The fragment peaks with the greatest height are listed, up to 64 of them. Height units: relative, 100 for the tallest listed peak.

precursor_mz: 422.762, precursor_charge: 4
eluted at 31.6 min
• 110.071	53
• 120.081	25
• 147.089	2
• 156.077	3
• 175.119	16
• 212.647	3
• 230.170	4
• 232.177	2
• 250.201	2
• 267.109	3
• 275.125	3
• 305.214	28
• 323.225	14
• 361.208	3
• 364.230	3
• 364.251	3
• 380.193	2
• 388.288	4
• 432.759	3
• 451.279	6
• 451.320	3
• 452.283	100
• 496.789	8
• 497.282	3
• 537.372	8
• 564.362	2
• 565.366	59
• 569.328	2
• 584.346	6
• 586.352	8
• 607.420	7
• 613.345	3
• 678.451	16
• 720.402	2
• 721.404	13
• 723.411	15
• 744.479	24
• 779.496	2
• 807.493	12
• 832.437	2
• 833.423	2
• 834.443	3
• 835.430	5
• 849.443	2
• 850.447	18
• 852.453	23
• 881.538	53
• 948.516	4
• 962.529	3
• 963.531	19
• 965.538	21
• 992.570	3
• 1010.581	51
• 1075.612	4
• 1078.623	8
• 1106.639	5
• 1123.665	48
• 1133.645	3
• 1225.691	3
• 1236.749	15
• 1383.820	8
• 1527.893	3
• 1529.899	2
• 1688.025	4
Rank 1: [+304.2071]-FLLEHHK[+304.2071]R
Reliability: high
Competing matches: n/a
PTMs: a TMTpro tag on the N-terminus and a TMTpro tag on K7
Theoretical neutral mass: 1687.0179 Da
Cleavages seen: 7 of 7
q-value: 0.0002
Stretches of unproven order: none
Annotation: 110.07 is imm(H); 120.08 is imm(F); 175.12 is y1; 267.11 is int. EH; 275.13 is int. HH; 305.21 is cleaved tag; 361.21 is b6³⁺; 364.23 is y3-NH3²⁺; 380.19 is int. LEH; 432.76 is y4-NH3²⁺; 452.28 is b1; 496.79 is y5-H2O²⁺; 497.28 is y5-NH3²⁺; 537.37 is a2; 565.37 is b2; 607.42 is y2; 678.45 is b3; 744.48 is y3; 779.50 is a4; 807.49 is b4; 881.54 is y4; 992.57 is y5-H2O; 1010.58 is y5; 1106.64 is y6-NH3; 1123.67 is y6; 1236.75 is y7; 1688.03 is precursor

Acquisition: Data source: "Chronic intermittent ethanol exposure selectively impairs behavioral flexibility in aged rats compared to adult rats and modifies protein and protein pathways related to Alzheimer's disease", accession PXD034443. Taxonomy: Rattus norvegicus. Sample details: material: hippocampus; time: aged (70 weeks old at start); tmt mix: ethanol gavage and water gavage rats; fraction: 20. The protease used was trypsin. Instrument for these spectra: Q Exactive HF.